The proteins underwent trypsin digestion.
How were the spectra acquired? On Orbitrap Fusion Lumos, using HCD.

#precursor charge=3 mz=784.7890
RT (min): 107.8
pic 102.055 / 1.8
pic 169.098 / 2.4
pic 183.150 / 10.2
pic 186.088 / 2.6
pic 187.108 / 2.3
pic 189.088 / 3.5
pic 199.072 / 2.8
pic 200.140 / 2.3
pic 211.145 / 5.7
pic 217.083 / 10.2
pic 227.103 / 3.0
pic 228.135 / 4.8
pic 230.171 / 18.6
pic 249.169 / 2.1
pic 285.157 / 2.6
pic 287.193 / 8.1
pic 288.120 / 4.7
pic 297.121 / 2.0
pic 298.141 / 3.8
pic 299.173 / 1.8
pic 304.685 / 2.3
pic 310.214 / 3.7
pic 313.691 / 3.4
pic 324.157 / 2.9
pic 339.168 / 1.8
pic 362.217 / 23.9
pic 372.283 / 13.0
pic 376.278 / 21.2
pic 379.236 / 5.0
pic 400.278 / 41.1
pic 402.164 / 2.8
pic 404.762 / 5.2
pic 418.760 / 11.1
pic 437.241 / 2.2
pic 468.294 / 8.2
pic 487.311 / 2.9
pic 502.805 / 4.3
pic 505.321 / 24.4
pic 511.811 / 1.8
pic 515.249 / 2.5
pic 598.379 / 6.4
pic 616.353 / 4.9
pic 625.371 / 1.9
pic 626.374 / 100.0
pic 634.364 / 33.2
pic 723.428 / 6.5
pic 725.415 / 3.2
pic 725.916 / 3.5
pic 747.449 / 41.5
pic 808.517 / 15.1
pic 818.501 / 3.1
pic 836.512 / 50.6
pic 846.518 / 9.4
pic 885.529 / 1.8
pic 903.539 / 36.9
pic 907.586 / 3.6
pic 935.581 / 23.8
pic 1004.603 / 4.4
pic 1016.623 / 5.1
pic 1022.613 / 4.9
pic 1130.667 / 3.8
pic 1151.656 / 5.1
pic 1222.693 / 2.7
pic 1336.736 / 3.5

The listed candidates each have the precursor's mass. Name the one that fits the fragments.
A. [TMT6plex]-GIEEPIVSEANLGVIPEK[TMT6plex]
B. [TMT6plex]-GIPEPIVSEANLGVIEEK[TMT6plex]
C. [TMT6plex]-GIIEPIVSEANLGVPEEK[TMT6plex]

Answer B: [TMT6plex]-GIPEPIVSEANLGVIEEK[TMT6plex].

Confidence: firm, 99%
Interpreted peaks: 102.055 immonium E | 169.098 int VS-H2O | 183.150 int IP-CO | 186.088 int AN | 187.108 int VS | 189.088 int SE-CO | 199.072 int SE-H2O | 200.140 int NL-CO | 211.145 int IP | 217.083 int SE | 227.103 int PE | 228.135 int NL | 230.171 cleaved tag | 285.157 int NLG | 287.193 b(1) | 288.120 int SEA | 299.173 int ANL | 310.214 int PIV | 324.157 int PEP | 372.283 a(2) | 376.278 y(1) | 400.278 b(2) | 402.164 int SEAN | 437.241 int IPEP | 487.311 y(2)-H2O | 505.321 y(2) | 598.379 a(4) | 616.353 y(3)-H2O | 626.374 b(4) | 634.364 y(3) | 723.428 b(5) | 747.449 y(4) | 808.517 a(6) | 818.501 b(6)-H2O | 836.512 b(6) | 846.518 y(5) | 885.529 y(6)-H2O | 903.539 y(6) | 907.586 a(7) | 935.581 b(7) | 1004.603 b(8)-H2O | 1016.623 y(7) | 1022.613 b(8) | 1130.667 y(8) | 1151.656 b(9) | 1222.693 b(10) | 1336.736 b(11)